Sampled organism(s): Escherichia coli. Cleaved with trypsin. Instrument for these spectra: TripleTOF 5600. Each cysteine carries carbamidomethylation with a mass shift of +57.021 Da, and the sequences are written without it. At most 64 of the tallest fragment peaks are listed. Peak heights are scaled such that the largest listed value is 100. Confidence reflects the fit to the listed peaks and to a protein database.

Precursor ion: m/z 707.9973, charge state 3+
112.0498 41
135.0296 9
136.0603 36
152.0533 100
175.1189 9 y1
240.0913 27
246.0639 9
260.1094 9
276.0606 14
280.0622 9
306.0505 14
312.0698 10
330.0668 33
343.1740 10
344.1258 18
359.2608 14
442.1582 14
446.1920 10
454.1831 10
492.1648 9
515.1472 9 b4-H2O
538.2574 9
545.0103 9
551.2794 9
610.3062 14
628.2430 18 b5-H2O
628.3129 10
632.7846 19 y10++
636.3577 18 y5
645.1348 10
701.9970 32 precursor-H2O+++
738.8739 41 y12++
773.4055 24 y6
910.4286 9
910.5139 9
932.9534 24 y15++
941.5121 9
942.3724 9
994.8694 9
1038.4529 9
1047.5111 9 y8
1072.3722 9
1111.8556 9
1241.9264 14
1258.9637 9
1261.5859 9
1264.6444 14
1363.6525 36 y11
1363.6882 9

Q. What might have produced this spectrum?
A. EQCDLLVCGHHHSFINR, probability 99%

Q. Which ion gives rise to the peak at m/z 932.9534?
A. At m/z 932.9534 the ion is y15++, which denotes the last 15 residues (CDLLVCGHHHSFINR), charge 2+.